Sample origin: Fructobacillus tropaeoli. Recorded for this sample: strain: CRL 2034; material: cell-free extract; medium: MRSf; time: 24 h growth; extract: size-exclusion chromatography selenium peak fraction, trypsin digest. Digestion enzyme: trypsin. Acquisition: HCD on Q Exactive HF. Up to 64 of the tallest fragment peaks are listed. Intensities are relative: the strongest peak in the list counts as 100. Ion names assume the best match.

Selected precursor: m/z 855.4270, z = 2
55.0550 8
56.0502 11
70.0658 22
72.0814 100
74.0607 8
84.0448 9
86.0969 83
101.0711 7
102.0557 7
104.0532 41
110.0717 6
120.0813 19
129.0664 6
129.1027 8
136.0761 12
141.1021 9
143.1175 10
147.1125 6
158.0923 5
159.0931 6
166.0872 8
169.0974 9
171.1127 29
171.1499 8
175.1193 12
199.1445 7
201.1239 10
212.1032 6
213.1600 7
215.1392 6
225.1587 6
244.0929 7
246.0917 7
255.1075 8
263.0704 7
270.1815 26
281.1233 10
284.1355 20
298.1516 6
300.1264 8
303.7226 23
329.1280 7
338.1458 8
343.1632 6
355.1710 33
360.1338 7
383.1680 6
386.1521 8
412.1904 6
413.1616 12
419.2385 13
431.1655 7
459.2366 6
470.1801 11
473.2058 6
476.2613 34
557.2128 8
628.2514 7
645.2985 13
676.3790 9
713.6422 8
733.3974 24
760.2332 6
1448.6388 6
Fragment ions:
86.0969,imm L/I
104.0532,imm M
476.2613,y(4)
733.3974,y(7)
70.0658,imm P
120.0813,imm F
419.2385,y(3)
413.1616,b(6)-H2O
175.1193,y(1)
470.1801,b(7)-H2O
676.3790,y(6)
557.2128,b(8)-H2O
431.1655,b(6)
246.0917,b(3)
628.2514,b(9)-H2O
360.1338,b(5)
459.2366,y(4)-NH3
158.0923,y(1)-NH3
Candidate sequences:
- GGMGGAGSAFAIGSIGPFR: 90%
Modifications: none
Bond coverage: 8 of 18